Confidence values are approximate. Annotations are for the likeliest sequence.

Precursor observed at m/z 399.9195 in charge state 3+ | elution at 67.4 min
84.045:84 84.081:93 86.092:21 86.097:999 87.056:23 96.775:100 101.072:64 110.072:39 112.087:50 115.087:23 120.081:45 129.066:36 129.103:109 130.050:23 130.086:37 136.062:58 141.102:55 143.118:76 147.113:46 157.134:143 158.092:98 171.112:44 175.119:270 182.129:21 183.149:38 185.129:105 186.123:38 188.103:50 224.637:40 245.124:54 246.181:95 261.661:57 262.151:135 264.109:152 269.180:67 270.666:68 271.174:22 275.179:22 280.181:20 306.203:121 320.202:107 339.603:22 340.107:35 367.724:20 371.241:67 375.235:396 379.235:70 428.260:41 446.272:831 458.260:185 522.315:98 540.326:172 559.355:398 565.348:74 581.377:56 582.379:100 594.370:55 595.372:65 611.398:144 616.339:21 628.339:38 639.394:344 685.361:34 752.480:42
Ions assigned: 175.119 y1 | 262.151 y2 | 375.235 y3 | 446.272 y4 | 559.355 y5 | 280.181 y5++ | 186.123 b1 | 540.326 b4 | 270.666 b4++ | 639.394 b5 | 320.202 b5++ | 752.480 b6 | 158.092 y1-NH3 | 245.124 y2-NH3 | 428.260 y4-H2O | 271.174 y5-H2O++ | 522.315 b4-H2O | 261.661 b4-H2O++ | 611.398 a5 | 157.134 int. LA-CO | 185.129 int. LA | 84.081 K-NH3 immonium | 86.097 L/I immonium | 112.087 R-NH3 immonium
Possible peptides:
1) [Carbamidomethyl]-KRPTVLALSR, probability 75%
2) K[Carbamidomethyl]RPTVLALSR, probability 5%
Localization is not certain.
Observed mass: 1196.737 Da

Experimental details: The digestion used trypsin. How were the spectra acquired? On Q Exactive, using HCD.